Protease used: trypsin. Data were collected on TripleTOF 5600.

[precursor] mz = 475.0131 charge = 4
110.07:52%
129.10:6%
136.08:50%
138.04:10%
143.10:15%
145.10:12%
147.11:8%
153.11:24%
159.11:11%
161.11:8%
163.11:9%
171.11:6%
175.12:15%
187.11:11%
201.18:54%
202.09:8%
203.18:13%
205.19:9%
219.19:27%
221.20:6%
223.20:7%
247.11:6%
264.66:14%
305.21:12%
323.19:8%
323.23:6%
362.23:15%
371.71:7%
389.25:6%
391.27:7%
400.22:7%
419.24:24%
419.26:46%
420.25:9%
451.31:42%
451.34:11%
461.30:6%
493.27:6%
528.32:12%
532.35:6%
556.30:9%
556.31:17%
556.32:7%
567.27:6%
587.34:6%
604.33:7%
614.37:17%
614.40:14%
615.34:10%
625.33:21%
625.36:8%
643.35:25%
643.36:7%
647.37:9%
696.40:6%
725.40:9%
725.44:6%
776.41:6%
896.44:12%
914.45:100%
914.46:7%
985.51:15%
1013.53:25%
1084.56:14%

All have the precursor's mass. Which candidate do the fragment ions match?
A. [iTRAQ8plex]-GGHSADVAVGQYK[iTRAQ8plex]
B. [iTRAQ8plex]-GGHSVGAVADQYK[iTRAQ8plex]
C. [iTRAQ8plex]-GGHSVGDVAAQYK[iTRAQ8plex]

C: [iTRAQ8plex]-GGHSVGDVAAQYK[iTRAQ8plex].

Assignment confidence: 0.99
Fragment assignments: 110.07 -> H immonium, 136.08 -> Y immonium, 419.26 -> b2, 451.31 -> y1, 1013.53 -> b8, 643.35 -> b4, 625.33 -> b4-H2O, 556.31 -> b3, 614.37 -> y2, 362.23 -> b1, 1084.56 -> b9, 305.21 -> intact tag, 528.32 -> a3, 896.44 -> b7-H2O, 615.34 -> a4, 725.40 -> y3-NH3, 371.71 -> b5(2+), 400.22 -> b6(2+), 914.46 -> b7, 391.27 -> a2